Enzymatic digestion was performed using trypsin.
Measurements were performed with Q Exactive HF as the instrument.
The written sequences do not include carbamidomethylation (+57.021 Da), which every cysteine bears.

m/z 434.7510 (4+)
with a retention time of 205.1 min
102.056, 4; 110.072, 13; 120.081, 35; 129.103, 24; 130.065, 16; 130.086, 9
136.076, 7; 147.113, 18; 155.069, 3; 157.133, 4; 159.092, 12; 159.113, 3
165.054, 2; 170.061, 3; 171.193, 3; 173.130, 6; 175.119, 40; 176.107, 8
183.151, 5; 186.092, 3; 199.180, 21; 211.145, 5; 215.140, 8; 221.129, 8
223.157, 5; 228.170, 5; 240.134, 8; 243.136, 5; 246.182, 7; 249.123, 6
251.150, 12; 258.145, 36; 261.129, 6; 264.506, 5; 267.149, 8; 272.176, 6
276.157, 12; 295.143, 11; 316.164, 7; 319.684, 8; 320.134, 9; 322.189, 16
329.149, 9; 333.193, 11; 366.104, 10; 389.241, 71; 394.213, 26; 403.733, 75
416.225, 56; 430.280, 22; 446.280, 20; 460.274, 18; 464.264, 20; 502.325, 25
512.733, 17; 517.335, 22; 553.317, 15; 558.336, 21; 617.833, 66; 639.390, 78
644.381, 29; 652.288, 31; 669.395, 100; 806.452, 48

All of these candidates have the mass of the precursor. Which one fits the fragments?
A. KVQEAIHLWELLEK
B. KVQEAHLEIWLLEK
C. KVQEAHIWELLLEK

The answer is A, KVQEAIHLWELLEK. b and y ions that find a matching peak: 12 for A, 9 for B and 9 for C.

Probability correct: 99%
What each peak is: 102.056 -> imm(E) | 110.072 -> imm(H) | 129.103 -> y1-H2O | 130.086 -> y1-NH3 | 147.113 -> y1 | 159.092 -> imm(W) | 211.145 -> b2-NH3 | 223.157 -> int(IH-CO) | 228.170 -> b2 | 243.136 -> b4^2 | 251.150 -> int(IH) | 258.145 -> y2-H2O | 276.157 -> y2 | 322.189 -> int(AIH) | 329.149 -> int(QEA) | 389.241 -> y3 | 403.733 -> b7^2 | 460.274 -> b8^2 | 502.325 -> y4 | 553.317 -> b9^2 | 617.833 -> b10^2 | 669.395 -> b6 | 806.452 -> b7